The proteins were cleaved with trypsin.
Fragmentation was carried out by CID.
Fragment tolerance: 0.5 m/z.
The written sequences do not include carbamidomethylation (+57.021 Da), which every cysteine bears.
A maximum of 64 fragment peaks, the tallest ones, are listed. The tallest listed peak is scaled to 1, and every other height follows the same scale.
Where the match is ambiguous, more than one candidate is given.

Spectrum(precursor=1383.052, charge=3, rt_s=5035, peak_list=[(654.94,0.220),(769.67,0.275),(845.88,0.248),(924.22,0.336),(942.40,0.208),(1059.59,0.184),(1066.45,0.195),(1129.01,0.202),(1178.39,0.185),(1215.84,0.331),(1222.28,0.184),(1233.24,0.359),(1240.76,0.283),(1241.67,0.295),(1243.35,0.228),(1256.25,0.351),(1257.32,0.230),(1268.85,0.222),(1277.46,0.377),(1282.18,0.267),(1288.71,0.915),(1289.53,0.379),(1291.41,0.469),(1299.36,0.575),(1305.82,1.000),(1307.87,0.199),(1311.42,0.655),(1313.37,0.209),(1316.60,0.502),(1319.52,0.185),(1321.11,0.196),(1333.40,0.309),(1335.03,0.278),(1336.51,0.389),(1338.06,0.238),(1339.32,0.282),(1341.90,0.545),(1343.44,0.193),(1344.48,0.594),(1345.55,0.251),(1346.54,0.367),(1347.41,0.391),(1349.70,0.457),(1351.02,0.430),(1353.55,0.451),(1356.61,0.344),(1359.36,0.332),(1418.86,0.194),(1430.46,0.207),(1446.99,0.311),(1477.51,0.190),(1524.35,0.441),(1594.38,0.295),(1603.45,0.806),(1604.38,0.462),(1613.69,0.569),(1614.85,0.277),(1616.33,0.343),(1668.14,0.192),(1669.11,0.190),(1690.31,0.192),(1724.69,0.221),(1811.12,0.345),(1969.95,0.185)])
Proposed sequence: [Gln->pyro-Glu]-QLMEEAKEPAFPELKPNLEPMQPEVPAPVVGLQPPASR
Conf.: highly likely
Not ruled out: none
Mods: cyclisation to pyroglutamate on the N-terminus; Molecular formula: C187H296N46O56S2; Theoretical neutral mass: 4146.1170 Da; Explained intensity: 25%; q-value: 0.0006; Observed mass: 4146.134 Da; Residues the ladder does not order: Q1-K7, P9-K15, P16-E19, P20-Q22, E24-V25, P26-G31, L32-Q33, P34-R38
Assigned peaks:
| m/z | ion |
|---|---|
| 1288.71 | y13 |
| 1613.69 | y16 |
| 1969.95 | y19 |
| 1603.45 | y30++ |
| 1668.14 | y31++ |
| 942.40 | b8 |
| 1724.69 | b15 |
| 1316.60 | b23++ |
| 1430.46 | b25++ |
| 1690.31 | b31++ |
| 1811.12 | b33++ |
| 1594.38 | y30-H2O++ |
| 1129.01 | b20-H2O++ |
| 1289.53 | y13 13C |
| 1614.85 | y16 13C |